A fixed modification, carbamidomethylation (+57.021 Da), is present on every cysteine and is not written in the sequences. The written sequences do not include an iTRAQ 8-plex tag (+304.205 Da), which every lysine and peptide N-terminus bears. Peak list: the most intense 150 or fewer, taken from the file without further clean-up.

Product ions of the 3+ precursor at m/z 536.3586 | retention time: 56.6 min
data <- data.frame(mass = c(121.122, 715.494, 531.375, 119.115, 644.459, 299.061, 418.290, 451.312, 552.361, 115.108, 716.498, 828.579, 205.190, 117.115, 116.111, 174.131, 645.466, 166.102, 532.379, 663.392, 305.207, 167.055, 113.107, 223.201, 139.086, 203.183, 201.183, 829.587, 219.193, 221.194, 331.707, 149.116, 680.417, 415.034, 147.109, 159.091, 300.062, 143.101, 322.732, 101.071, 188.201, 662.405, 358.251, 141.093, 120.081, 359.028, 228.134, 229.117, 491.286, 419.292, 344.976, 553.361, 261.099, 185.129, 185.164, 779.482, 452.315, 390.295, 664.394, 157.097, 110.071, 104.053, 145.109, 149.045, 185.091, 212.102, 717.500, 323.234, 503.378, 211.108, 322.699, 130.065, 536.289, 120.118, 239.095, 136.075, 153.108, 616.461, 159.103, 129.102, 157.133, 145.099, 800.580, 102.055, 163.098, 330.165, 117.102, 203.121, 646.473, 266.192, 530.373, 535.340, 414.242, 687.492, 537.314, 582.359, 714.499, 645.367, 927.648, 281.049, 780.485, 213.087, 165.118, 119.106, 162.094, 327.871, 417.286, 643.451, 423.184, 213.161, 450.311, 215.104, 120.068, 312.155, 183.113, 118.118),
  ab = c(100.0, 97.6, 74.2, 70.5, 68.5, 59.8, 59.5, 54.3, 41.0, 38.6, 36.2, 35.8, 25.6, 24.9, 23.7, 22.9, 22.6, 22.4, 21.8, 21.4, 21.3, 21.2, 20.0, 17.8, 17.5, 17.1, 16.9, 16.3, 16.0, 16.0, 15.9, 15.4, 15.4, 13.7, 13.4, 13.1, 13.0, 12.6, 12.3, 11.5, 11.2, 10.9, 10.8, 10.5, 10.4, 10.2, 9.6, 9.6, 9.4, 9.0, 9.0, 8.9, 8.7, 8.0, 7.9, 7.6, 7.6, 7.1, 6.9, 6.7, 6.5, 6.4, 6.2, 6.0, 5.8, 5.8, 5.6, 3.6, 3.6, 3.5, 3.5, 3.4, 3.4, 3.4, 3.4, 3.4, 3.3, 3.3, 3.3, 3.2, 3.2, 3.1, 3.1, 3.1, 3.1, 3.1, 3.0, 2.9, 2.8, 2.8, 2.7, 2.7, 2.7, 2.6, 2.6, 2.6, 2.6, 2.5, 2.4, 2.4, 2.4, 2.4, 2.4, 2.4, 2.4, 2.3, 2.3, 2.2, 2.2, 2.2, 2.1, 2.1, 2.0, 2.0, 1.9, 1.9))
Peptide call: LLLALVQTK (99%)
Modifications: only the fixed ones
Elemental formula: C61[13C]14H135N17[15N]2O18
Theoretical neutral mass: 1606.0643 Da
Mass error: -6.4 ppm
Bonds covered: 8 of 8
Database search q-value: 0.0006
Taxon: Ctenopharyngodon idella
Measured neutral mass: 1606.054 Da
Stretches of unproven order: none
Assignments: 101.071 is Imm-Q, 113.107 is reporter, 115.108 is reporter, 116.111 is reporter, 117.102 is reporter, 117.115 is reporter, 118.118 is reporter, 119.106 is reporter, 119.115 is reporter, 120.118 is reporter, 121.122 is reporter, 228.134 is int(VQ), 305.207 is tag ion, 331.707 is y3-H2O++, 390.295 is a1, 418.290 is b1, 419.292 is b1 isotope, 451.312 is y1, 452.315 is y1 isotope, 503.378 is a2, 531.375 is b2, 532.379 is b2 isotope, 552.361 is y2, 553.361 is y2 isotope, 616.461 is a3, 644.459 is b3, 645.466 is b3 isotope, 646.473 is b3 2nd isotope, 662.405 is y3-H2O, 663.392 is y3-NH3, 664.394 is y3-NH3 isotope, 680.417 is y3, 715.494 is b4, 716.498 is b4 isotope, 717.500 is b4 2nd isotope, 779.482 is y4, 780.485 is y4 isotope, 800.580 is a5, 828.579 is b5, 829.587 is b5 isotope, 927.648 is b6

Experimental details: The enzyme used for digestion was trypsin. MS used: Q Exactive.